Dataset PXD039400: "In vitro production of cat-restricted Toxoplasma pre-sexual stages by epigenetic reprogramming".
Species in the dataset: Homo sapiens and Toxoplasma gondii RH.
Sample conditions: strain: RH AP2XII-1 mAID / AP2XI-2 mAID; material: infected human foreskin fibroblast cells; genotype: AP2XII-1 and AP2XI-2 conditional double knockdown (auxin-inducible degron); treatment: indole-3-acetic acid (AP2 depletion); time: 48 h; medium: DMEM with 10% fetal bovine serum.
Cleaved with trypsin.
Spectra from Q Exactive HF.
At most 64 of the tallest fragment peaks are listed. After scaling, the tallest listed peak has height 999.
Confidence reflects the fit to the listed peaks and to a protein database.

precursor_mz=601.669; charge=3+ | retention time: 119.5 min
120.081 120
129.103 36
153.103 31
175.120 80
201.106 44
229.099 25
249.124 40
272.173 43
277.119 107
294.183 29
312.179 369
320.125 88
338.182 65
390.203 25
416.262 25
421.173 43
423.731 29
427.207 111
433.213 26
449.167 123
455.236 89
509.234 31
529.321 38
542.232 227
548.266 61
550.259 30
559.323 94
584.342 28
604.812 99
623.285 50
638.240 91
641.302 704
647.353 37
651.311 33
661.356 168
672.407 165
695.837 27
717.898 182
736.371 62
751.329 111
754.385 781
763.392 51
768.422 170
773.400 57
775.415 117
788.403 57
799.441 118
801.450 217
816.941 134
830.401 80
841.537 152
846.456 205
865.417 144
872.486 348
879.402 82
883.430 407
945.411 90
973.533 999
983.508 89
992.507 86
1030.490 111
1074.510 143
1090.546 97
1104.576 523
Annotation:
175.120	y1 +R
272.173	y2 +P
529.321	y4 +TR
455.236	y8 2+
548.266	y10 2+ +AD
604.812	y11 2+ +L
661.356	y12 2+ +L
717.898	y13 2+ +L
768.422	y14 2+ +T
816.941	y15 2+ +P
153.103	b2-H2O
Assignment: GIPTLLLADAHGDTRPR, probability 90%
Formula: C78H131N25O24 | Backbone bonds with an ion: 10 of 16 | Protein: Uncharacterized protein (BN1205_010920, V4Z739) | Position in protein: 311-327 | Taxon: Toxoplasma gondii | Neutral mass: 1801.985 Da | Order taken from the database: G1-I2, A8-D9, A10-D13, T14-R15